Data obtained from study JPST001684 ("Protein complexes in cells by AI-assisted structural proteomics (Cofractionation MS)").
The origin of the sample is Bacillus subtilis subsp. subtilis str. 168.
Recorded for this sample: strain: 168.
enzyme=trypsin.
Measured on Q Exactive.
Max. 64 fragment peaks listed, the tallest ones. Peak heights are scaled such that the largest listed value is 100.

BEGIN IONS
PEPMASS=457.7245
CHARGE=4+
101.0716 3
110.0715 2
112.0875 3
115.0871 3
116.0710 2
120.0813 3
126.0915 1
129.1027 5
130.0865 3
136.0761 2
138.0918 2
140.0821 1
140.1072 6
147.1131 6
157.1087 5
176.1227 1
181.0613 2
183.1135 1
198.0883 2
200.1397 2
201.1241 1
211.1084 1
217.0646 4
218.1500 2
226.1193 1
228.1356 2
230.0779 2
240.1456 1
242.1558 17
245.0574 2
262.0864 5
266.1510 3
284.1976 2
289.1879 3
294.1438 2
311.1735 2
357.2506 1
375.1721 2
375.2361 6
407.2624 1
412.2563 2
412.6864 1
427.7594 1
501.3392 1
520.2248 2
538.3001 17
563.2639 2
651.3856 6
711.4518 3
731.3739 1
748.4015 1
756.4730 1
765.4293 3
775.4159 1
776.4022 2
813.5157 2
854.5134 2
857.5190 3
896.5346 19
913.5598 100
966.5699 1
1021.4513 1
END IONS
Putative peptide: ATREHNDTNILAMGER
Certainty: weak, 60%
Neutral mass: 1826.869 Da
Marked peaks: 157.1087 = y1-H2O | 112.0875 = imm R-NH3 | 563.2639 = y5 | 110.0715 = imm H | 520.2248 = b9++ | 1021.4513 = b9-H2O | 412.6864 = b7++